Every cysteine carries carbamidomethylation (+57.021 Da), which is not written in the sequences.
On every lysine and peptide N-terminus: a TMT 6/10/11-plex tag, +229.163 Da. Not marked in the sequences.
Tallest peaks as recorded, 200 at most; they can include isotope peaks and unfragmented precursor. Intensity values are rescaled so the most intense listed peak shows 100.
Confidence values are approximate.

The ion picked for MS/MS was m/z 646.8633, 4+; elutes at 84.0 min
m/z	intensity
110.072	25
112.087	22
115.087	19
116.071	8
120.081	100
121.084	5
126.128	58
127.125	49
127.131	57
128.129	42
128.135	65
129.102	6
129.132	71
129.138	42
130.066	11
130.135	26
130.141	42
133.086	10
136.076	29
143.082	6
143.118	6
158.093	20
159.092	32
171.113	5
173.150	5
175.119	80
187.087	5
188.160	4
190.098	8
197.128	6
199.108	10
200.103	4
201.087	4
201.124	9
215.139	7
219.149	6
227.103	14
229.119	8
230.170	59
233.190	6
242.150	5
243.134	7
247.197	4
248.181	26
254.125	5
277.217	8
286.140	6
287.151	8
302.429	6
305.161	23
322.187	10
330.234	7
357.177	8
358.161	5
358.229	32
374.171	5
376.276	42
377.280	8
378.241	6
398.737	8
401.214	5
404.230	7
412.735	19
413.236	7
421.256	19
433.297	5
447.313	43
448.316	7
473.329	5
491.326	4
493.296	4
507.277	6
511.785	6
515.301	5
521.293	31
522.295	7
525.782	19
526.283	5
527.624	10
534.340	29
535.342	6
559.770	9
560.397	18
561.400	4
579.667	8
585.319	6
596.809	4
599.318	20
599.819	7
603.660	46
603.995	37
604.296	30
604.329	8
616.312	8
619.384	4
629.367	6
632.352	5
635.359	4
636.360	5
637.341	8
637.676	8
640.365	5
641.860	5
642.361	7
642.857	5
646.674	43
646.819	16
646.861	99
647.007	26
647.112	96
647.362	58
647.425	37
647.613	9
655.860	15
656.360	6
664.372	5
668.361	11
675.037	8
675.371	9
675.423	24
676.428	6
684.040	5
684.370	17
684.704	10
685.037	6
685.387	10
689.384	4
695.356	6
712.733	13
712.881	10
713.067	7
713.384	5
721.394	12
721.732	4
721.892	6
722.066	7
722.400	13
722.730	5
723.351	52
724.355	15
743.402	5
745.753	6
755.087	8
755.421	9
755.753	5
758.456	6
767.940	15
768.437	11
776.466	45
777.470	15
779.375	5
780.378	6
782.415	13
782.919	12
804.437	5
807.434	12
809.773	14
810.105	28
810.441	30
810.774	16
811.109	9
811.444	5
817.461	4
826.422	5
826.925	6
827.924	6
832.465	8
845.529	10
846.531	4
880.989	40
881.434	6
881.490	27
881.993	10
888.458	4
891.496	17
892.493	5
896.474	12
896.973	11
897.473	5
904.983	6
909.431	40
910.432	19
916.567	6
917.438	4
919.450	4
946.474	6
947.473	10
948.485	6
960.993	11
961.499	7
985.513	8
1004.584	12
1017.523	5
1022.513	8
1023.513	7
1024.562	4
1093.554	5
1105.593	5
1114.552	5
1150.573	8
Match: QYFRPEFLNRLDEIIVFR
Estimated confidence: 99%
Molecular formula: C119[13C]4H187N30[15N]O30 | Monoisotopic mass: 2583.4165 Da | Precursor mass error: +2.9 ppm | Share of listed intensity explained: 62% | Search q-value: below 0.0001 | Measured neutral mass: 2583.424 Da | Stretches of unproven order: E13-I14
Annotation: 175.119 = y1 | 322.187 = y2 | 421.256 = y3 | 534.340 = y4 | 776.466 = y6 | 891.496 = y7 | 1004.584 = y8 | 767.940 = y12^2 | 832.465 = y13^2 | 880.989 = y14^2 | 358.229 = b1 | 521.293 = b2 | 668.361 = b3 | 412.735 = b4^2 | 525.782 = b6^2 | 599.318 = b7^2 | 655.860 = b8^2 | 712.881 = b9^2 | 527.624 = b10^3 | 904.983 = b12^2 | 603.660 = b12^3 | 684.370 = b14^3 | 722.066 = b15^3 | 755.087 = b16^3 | 158.093 = y1-NH3 | 305.161 = y2-NH3 | 404.230 = y3-NH3 | 758.456 = y6-H2O | 1105.593 = y17-NH3^2 | 807.434 = b4-NH3 | 782.415 = b10-NH3^2 | 896.474 = b12-NH3^2 | 960.993 = b13-NH3^2 | 330.234 = a1 | 493.296 = a2 | 640.365 = a3 | 642.361 = prec-H2O^4 | 646.861 = prec^4 | 199.108 = int. PE-CO | 201.124 = int. LD-CO | 215.139 = int. EI-CO | 227.103 = int. PE | 229.119 = int. LD | 243.134 = int. EI | 358.161 = int. LDE | 374.171 = int. PEF | 112.087 = imm R-NH3 | 120.081 = imm F | 136.076 = imm Y | 230.170 = whole tag | 126.128 = tag reporter | 127.125 = tag reporter | 127.131 = tag reporter | 128.129 = tag reporter | 128.135 = tag reporter | 129.132 = tag reporter | 129.138 = tag reporter | 130.135 = tag reporter | 130.141 = tag reporter | 121.084 = imm F M+1 | 413.236 = b4^2 M+1 | 522.295 = b2 M+1 | 526.283 = b6^2 M+1 | 535.342 = y4 M+1 | 599.819 = b7^2 M+1 | 603.995 = b12^3 M+1 | 604.329 = b12^3 M+2 | 647.112 = prec^4 M+1 | 647.362 = prec^4 M+2 | 647.613 = prec^4 M+3 | 656.360 = b8^2 M+1 | 684.704 = b14^3 M+1 | 685.037 = b14^3 M+2 | 713.384 = b9^2 M+1 | 722.400 = b15^3 M+1 | 722.730 = b15^3 M+2 | 755.421 = b16^3 M+1 | 755.753 = b16^3 M+2 | 768.437 = y12^2 M+1 | 777.470 = y6 M+1 | 782.919 = b10-NH3^2 M+1 | 881.490 = y14^2 M+1 | 881.993 = y14^2 M+2 | 892.493 = y7 M+1 | 896.973 = b12-NH3^2 M+1 | 897.473 = b12-NH3^2 M+2 | 961.499 = b13-NH3^2 M+1

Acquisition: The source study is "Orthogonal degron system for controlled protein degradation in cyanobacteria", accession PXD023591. Sample species: Synechococcus elongatus PCC 7942 = FACHB-805. Acetone precipitation, TFE-assisted reduction/alkylation, trypsin/LysC digestion, C18 StageTip cleanup, TMT labelling and pooling; nanoLC C18 125-min gradient on Q Exactive HF-X, top-15 HCD DDA. Conditions of this sample: strain: PCC 7942; method: TMT labelling, nanoLC-MS/MS Q Exactive HF-X, HCD DDA; mixed conditions: uninduced, 2 h induced, 4 h induced degron system (3 replicates each). The digestion used trypsin.